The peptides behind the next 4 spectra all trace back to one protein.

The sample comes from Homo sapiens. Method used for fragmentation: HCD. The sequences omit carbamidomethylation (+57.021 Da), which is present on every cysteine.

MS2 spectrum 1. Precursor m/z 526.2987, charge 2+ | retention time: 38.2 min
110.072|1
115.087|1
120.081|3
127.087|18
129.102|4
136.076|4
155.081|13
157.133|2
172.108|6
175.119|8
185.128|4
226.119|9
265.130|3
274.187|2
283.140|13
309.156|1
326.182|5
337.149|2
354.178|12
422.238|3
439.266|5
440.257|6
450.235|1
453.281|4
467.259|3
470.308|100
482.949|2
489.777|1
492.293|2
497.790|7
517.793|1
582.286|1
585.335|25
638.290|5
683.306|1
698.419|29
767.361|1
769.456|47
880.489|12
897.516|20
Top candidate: GPQALDPVVR, confident, 99%
Peaks accounted for: {"y1": 175.119, "y2": 274.187, "y4": 470.308, "y5": 585.335, "y6": 698.419, "y7": 769.456, "y8": 897.516, "y9²⁺": 497.790, "b2": 155.081, "b3": 283.140, "b4": 354.178, "b5": 467.259, "b6": 582.286, "y4-NH3": 453.281, "y8-NH3": 880.489, "y8-H2O²⁺": 440.257, "b3-H2O": 265.130, "b4-NH3": 337.149, "b5-NH3": 450.235, "a2": 127.087, "a4": 326.182, "a5": 439.266, "int(AL-CO)": 157.133, "int(AL)": 185.128, "int(PQ)": 226.119}

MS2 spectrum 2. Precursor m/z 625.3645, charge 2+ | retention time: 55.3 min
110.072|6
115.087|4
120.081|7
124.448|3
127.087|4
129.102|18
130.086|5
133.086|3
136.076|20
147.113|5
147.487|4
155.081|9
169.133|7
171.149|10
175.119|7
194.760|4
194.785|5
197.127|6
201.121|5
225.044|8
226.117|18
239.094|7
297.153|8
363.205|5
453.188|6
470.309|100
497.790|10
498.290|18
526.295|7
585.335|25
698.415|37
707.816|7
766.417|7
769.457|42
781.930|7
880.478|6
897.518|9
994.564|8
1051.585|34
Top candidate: VVGPQALDPVVR, confident, 99%
Peaks accounted for: {"y1": 175.119, "y4": 470.309, "y5": 585.335, "y6": 698.415, "y7": 769.457, "y8": 897.518, "y9": 994.564, "y9²⁺": 497.790, "y10": 1051.585, "y10²⁺": 526.295, "y8-NH3": 880.478, "a2": 171.149, "int(GP-CO)": 127.087, "int(GP)": 155.081, "int(PV-CO)": 169.133, "int(PV)": 197.127, "int(PQ)": 226.117, "int(PQA)": 297.153}

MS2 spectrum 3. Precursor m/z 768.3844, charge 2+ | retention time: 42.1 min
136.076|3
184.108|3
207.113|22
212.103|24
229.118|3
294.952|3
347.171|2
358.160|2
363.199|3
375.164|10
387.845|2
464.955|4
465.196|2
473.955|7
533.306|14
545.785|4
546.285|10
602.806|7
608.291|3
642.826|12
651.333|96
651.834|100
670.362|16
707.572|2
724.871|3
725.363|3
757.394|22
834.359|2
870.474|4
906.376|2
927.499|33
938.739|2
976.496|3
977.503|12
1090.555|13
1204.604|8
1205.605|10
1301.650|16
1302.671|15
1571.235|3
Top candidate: SFPNYGLSHGLTSR, confident, 99%
Peaks accounted for: {"y3": 363.199, "y5": 533.306, "y6": 670.362, "y7": 757.394, "y8": 870.474, "y9": 927.499, "y10": 1090.555, "y10²⁺": 545.785, "y11": 1204.604, "y11²⁺": 602.806, "y12": 1301.650, "y12²⁺": 651.333, "y13²⁺": 724.871, "a2": 207.113, "int(PN-CO)": 184.108, "int(PN)": 212.103, "int(PNY)": 375.164, "Y immonium": 136.076, "y12²⁺+i": 651.834, "y11+i": 1205.605}

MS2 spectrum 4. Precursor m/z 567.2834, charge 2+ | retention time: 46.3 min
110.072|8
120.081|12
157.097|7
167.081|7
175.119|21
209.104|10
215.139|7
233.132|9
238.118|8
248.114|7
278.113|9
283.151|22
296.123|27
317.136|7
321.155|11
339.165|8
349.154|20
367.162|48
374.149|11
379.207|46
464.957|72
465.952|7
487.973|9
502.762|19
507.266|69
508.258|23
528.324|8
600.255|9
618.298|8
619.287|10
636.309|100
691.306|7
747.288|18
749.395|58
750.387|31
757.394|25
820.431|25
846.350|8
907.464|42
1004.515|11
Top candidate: EPSALEQGFR, confident, 99%
Peaks accounted for: {"y1": 175.119, "y3": 379.207, "y4": 507.266, "y5": 636.309, "y6": 749.395, "y7": 820.431, "y8": 907.464, "y9": 1004.515, "y9²⁺": 502.762, "y5-H2O": 618.298, "y5-NH3": 619.287, "b3-H2O": 296.123, "b4-H2O": 367.162, "F immonium": 120.081}

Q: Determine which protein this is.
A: Haloacid dehalogenase-like hydrolase domain-containing protein 3 (HDHD3, Q9BSH5).

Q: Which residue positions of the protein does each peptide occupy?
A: EPSALEQGFR (41-50), SFPNYGLSHGLTSR (59-72), VVGPQALDPVVR (211-222), GPQALDPVVR (213-222).

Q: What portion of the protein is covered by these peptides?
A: 36 of the 251 residues, or 14%.